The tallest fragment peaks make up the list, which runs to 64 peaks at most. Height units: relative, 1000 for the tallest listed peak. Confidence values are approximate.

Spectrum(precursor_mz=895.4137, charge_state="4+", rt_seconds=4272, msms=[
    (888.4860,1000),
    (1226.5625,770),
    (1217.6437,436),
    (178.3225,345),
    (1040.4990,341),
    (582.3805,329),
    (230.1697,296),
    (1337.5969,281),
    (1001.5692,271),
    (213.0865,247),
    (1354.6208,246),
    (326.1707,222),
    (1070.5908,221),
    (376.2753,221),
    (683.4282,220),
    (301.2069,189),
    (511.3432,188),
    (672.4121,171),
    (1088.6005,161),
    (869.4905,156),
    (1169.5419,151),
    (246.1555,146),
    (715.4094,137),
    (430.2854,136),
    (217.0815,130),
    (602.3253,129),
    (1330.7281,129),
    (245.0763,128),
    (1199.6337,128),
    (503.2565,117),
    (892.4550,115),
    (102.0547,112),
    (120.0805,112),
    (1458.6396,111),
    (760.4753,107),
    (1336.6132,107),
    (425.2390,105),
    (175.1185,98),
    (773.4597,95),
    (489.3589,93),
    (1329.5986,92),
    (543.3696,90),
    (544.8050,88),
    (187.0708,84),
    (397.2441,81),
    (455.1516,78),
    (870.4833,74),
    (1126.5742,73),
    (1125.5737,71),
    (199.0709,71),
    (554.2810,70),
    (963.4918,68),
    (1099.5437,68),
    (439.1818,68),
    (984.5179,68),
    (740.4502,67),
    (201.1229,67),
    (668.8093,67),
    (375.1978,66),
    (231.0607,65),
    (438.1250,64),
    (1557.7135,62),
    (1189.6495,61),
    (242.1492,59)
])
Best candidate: [TMT6plex]-APLATGEDDDDEVPDLVENFDEASK[TMT6plex]N[Deamidated]EAN (confidence 0.60) / [TMT6plex]-APLATGEDDDDEVPDLVENFDEASK[TMT6plex]NEAN[Deamidated] (confidence 0.35)
These differ only in where the modification sits.
From protein: Transcription factor BTF3 (Btf3, Q64152)
Annotated peaks for the leading candidate: 582.3805: b(4)+, 230.1697: cleaved tag, 1337.5969: y(10)-NH3+, 1354.6208: y(10)+, 326.1707: int EVP, 683.4282: b(5)+, 301.2069: b(1)+, 511.3432: b(3)+, 869.4905: b(7)+, 892.4550: y(6)+, 102.0547: E immonium, 120.0805: F immonium, 1458.6396: b(12)+, 1336.6132: y(10)-H2O+, 425.2390: int VPDL, 1329.5986: b(11)+, 187.0708: y(2)-NH3+, 554.2810: int PDLVE, 963.4918: y(7)+, 1099.5437: b(9)+, 984.5179: b(8)+, 740.4502: b(6)+, 668.8093: y(10)-H2O++, 1557.7135: b(13)+

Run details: The specimen is from Mus musculus. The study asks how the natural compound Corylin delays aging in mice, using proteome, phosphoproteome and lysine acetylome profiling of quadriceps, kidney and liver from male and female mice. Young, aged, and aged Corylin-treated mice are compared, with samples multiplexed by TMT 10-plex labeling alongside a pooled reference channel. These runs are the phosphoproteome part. Conditions of this sample: strain: C57BL/6J; material: quadriceps muscle; extract: TiO2 phosphopeptide enrichment (acetyl-lysine flow-through); sex: female; mixed groups: young, aged, aged + Corylin, pooled reference. The protease here was trypsin. Data were collected on Orbitrap Fusion Lumos.